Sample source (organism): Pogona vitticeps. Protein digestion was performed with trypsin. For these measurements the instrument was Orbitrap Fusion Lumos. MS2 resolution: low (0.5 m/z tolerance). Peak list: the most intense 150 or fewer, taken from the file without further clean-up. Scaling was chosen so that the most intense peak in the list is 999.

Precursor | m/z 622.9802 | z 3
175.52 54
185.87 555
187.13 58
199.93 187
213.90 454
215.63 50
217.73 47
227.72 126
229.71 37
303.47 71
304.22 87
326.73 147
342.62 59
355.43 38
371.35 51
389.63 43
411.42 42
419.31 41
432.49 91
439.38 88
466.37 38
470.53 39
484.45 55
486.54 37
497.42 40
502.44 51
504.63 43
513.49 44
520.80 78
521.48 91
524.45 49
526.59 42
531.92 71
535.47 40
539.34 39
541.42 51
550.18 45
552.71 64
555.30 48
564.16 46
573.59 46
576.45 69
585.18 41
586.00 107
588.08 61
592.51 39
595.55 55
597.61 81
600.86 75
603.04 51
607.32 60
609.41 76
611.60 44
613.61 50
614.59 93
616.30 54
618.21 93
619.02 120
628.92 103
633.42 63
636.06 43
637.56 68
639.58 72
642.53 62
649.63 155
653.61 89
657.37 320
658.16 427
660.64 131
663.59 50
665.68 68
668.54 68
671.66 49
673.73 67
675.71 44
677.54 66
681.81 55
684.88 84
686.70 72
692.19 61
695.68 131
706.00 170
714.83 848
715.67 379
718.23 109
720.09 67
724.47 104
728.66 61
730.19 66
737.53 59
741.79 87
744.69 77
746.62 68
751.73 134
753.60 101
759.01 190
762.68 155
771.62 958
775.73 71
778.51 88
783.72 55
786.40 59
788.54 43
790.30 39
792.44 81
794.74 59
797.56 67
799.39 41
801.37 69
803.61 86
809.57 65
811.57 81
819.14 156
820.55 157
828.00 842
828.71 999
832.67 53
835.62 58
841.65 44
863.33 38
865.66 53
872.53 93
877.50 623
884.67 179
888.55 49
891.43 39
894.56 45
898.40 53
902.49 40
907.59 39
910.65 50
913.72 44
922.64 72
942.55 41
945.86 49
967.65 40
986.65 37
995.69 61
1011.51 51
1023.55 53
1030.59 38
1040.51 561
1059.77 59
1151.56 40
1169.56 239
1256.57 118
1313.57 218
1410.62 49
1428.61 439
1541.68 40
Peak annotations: 439.38 (b4), 520.80 (y8++), 628.92 (y10++), 657.37 (y11++), 706.00 (y12-H2O++), 714.83 (y12++), 718.23 (b13++), 771.62 (y13++), 819.14 (y14-H2O++), 820.55 (y6), 828.00 (y14++), 877.50 (y7), 884.67 (y15++), 1040.51 (y8), 1169.56 (y9), 1256.57 (y10), 1313.57 (y11), 1428.61 (y12), 1541.68 (y13)
Match: VILLDGSEYGC(+57.02)EVEKR (confidence 0.99)
Mods: carbamidomethylation on C11
Molecular formula: C80H131N21O28S
Error: -0.3 ppm
Explained intensity: 36%
Bonds covered: 11 of 15
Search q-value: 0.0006
Neutral mass: 1865.919 Da